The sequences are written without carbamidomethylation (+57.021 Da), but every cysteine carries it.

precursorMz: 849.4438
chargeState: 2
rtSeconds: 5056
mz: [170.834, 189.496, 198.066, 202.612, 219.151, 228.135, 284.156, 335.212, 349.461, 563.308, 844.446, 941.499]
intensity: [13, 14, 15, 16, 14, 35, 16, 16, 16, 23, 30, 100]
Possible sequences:
1. VQISSQNPPPSPMPGR[Label:13C(6)]: fairly high, 90%
Mods: a heavy SILAC label on R16 | Formula: C66[13C]6H118N22O23S | Calculated monoisotopic mass: 1696.8662 Da | Bonds covered: 5 of 15 | Organism: Homo sapiens | Neutral mass: 1696.873 Da
Fragment matches: 335.212 -> y3 +PGR[Label:13C(6)], 563.308 -> y5 +PM, 844.446 -> y8 +PPS, 941.499 -> y9 +P, 228.135 -> b2 +VQ

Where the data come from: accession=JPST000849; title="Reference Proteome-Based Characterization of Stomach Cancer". The sample material stems from Homo sapiens. The sample: strain: SNU-5; material: cells; health: stomach cancer; fraction: fraction 7. Digestion of the proteins employed trypsin. The instrument was Q Exactive, and the fragmentation method was HCD.